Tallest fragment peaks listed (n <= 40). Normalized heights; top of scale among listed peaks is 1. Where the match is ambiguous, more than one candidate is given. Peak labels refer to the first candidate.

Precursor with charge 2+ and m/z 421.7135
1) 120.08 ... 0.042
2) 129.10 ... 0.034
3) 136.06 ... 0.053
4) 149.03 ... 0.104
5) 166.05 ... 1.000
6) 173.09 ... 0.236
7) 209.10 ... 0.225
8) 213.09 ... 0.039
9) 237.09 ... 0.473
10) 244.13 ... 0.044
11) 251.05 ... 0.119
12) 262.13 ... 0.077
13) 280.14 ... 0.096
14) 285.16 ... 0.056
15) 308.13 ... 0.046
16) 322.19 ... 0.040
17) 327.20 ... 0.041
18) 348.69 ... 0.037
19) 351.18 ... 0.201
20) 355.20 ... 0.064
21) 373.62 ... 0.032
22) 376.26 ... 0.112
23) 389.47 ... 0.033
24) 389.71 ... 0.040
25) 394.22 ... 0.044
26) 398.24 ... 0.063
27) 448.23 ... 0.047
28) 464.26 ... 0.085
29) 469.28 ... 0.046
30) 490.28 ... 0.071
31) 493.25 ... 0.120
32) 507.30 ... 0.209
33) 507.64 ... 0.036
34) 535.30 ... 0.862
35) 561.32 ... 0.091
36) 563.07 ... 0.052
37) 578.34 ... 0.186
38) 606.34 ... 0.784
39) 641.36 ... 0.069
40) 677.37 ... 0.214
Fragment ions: 166.05 y1; 237.09 y2; 308.13 y3; 209.10 b2; 280.14 b3; 351.18 b4; 535.30 b6; 606.34 b7; 677.37 b8; 173.09 y2-CH4SO; 244.13 y3-CH4SO; 641.36 y8-CH4SO; 262.13 b3-H2O; 507.30 a6; 578.34 a7; 389.71 precursor-CH4SO^2; 285.16 int(AAAA); 327.20 int(AAAL)
Top candidate: HAAAALAAM[Oxidation]
Assignment confidence: 99%
Modified residues: oxidation on M9
Monoisotopic mass: 841.4116 Da
Intensity explained: 78%
Cleavages seen: 6 of 8
From protein: Cytotoxic granule associated RNA binding protein TIA1 (TIA1, P31483)
Taxon: Homo sapiens
Observed mass: 841.412 Da

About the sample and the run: The sample was prepared from Homo sapiens. Sample details: strain: C1R.B*35:01; material: B-lymphoblastoid cells; genotype: transfected with HLA-B*35:01; treatment: uninfected; extract: HLA class I peptides immunopurified with W6/32 antibody; fraction: pool 4. No enzymatic digestion preceded the measurement of these peptides. Spectra from Q Exactive.